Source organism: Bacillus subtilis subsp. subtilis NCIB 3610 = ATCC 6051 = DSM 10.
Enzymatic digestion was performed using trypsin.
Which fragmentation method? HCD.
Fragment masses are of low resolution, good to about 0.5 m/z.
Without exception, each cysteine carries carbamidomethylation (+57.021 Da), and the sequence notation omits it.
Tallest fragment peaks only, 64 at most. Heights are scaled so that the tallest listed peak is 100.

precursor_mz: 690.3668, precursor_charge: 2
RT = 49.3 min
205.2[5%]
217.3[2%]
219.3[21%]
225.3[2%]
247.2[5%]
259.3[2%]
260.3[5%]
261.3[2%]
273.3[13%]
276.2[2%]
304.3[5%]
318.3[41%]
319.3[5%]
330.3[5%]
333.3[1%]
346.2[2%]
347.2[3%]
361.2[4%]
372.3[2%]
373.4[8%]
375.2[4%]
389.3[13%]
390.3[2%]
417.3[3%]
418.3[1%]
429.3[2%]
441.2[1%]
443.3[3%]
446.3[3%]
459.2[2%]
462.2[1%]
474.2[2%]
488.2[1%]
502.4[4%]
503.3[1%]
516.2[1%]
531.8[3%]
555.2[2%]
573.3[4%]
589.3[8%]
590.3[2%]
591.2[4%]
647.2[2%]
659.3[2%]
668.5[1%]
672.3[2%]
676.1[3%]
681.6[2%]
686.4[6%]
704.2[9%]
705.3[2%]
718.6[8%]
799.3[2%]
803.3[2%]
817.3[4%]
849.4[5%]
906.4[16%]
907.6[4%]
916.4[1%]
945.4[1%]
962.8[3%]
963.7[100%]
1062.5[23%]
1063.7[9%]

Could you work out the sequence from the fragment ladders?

The precursor at m/z 690.3668 with charge 2+ has a neutral mass of 1378.719 Da.

y-ion series, C-terminus onward, starting at 19.018 (water plus a proton):
y2 260.3: +241.3 = a mass that would fit K/Q + L/I
y3 373.4: +113.1 = L/I
y4 502.4: +129.0 = E
y5 589.3: +86.9 = S
y6 718.6: +129.3 = E
y7 849.4: +130.8 = M
y8 906.4: +57.0 = G
y9 963.7: +57.3 = G
y10 1062.5: +98.8 = V
Remaining mass between the last y ion and MH+: 317.2 = a mass that would fit M + W

b series, read from the N-terminus, starting from a proton (1.007):
b? 318.3: +317.3 = a mass that would fit M + W
b? 417.3: +99.0 = V

Result: <317.3>VGGMESEL<241.3>, incomplete where a mass is shown. Leu and Ile weigh the same, so both are written L.

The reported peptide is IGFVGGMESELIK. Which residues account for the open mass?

IGF accounts for the 317.3 gap (calc. 317.174).
IK accounts for the 241.3 gap (calc. 241.179).
The peptide's calculated mass is 1378.717 Da.

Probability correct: 99%
What each peak is: 260.3 is y2; 373.4 is y3; 502.4 is y4; 589.3 is y5; 718.6 is y6; 849.4 is y7; 906.4 is y8; 963.7 is y9; 1062.5 is y10; 531.8 is y10++; 318.3 is b3; 417.3 is b4; 389.3 is a4; 446.3 is a5; 503.3 is y4 isotope; 590.3 is y5 isotope; 1063.7 is y10 isotope